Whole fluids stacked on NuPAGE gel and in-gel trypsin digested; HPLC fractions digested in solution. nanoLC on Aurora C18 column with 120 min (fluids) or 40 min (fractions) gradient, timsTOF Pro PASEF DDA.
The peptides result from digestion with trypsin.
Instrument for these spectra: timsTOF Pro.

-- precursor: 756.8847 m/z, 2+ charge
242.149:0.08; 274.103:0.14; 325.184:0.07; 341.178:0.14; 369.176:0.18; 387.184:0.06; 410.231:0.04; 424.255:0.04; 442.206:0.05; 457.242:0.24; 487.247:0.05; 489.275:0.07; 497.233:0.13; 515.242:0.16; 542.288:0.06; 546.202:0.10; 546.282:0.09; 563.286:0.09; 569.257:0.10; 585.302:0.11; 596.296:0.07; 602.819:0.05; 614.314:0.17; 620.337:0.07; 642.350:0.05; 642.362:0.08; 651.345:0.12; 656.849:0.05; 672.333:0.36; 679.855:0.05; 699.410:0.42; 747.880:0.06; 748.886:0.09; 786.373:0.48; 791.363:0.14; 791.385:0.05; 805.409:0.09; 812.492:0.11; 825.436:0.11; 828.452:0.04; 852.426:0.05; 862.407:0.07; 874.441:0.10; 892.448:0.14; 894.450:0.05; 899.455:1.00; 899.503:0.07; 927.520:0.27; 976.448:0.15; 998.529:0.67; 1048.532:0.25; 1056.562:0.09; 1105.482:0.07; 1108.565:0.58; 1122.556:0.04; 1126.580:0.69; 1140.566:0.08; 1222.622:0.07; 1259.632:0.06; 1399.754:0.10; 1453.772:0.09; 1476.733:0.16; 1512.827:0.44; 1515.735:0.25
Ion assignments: 457.242 is y3 +FYK | 585.302 is y4 +Q | 672.333 is y5 +S | 786.373 is y6 +N | 899.455 is y7 +L | 998.529 is y8 +V | 1126.580 is y9 +Q | 620.337 is y10^2+ +I | 274.103 is b3 +DGT | 387.184 is b4 +I | 515.242 is b5 +Q | 614.314 is b6 +V | 1108.565 is y9-H2O | 1222.622 is y10-NH3 | 369.176 is b4-H2O | 497.233 is b5-H2O | 596.296 is b6-H2O | 487.247 is a5 | 747.880 is parent-H2O^2+ | 242.149 is IQ internal
Proposed peptides: {"DGTIQVLNSQFYK": 0.99}
Matched intensity: 53%; Bonds covered: 8 of 12; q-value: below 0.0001; Protein: Apolipoprotein D (apodb, A0A8C9ZD08); Protein positions: 67-79; Neutral mass: 1511.755 Da; Order not shown by the fragments: D1-T3, F11-K13
Likely also present: RADVTVYSVGIENANMEELR (3+, m/z 756.04): 546.282 is y4 | 642.350 is b6 | 791.363 is y6 | 862.407 is y7 | 892.448 is b8 | 976.448 is y8 | 1048.532 is b10 | 1105.482 is y9